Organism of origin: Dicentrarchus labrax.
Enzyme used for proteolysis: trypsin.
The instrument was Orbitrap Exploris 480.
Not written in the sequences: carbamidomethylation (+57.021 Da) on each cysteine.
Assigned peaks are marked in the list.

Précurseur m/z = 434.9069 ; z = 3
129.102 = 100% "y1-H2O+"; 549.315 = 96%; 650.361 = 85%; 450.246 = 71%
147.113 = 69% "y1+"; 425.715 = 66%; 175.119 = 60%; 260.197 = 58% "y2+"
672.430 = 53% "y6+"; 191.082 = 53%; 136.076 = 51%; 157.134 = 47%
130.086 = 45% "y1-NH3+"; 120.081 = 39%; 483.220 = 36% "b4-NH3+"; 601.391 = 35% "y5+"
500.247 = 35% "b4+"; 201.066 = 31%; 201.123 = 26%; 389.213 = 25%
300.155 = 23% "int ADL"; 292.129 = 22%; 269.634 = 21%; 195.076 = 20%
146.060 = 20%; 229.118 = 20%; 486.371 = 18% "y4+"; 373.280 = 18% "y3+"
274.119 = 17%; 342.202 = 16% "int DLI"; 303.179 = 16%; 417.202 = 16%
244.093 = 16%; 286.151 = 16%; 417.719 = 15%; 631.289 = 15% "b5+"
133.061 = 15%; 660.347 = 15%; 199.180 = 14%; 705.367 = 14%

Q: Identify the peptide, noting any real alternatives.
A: KDQQMADLILK
Confidence: 0.99
Competing matches: none close

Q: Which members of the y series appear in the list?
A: y1, y2, y3, y4, y5 and y6.

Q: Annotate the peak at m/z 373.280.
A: Ion y3+ is the peak at m/z 373.280: the last 3 residues (ILK), charge 1+.

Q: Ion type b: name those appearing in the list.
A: b4 and b5.